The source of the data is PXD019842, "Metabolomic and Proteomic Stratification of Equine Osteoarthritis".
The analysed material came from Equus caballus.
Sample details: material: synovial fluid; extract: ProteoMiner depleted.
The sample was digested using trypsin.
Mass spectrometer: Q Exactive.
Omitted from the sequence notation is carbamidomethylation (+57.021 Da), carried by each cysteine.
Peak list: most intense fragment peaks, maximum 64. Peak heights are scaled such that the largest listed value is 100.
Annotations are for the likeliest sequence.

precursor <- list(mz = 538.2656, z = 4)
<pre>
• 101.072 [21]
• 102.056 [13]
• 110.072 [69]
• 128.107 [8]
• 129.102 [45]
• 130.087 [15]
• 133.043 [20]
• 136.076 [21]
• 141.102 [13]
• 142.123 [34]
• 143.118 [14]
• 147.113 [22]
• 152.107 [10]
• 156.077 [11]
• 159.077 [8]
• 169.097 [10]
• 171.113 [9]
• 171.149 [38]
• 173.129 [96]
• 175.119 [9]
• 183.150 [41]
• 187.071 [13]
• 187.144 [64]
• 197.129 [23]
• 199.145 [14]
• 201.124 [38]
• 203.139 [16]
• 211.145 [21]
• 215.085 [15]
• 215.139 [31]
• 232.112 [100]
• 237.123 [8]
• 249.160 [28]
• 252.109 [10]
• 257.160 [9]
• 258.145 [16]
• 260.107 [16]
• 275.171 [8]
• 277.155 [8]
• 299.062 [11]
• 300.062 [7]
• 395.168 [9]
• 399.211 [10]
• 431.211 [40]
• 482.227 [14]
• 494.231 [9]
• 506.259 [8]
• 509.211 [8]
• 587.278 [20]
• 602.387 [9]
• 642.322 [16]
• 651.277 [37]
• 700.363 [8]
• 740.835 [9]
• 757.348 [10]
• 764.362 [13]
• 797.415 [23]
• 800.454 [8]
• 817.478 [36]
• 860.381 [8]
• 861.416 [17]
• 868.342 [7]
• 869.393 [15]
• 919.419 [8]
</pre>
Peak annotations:
- imm(H), 110.072
- a2, 187.144
- y1-H2O, 129.102
- b2, 215.139
- b2-H2O, 197.129
- y1, 147.113
- imm(Q), 101.072
- y2-NH3, 258.145
- y5, 642.322
- y1-NH3, 130.087
- y15^2+, 869.393
- imm(E), 102.056
- y6, 757.348
- y2-H2O, 257.160
- y12^3+, 494.231
- internal-AGEH, 395.168
- y12^2+, 740.835
- y2, 275.171
- y15-H2O^2+, 860.381
Rank 1: ITVVAGEHNTEEIDHTEQK, probability 0.90
Modifications: none
Formula: C90H144N26O35
Precursor mass error: +2.1 ppm
Share of listed intensity explained: 31%
Bond coverage: 7 of 18
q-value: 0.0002
Protein: Coagulation factor IX (F9, F6RFT9)
Location: 271-289
Protein's organism: Equus caballus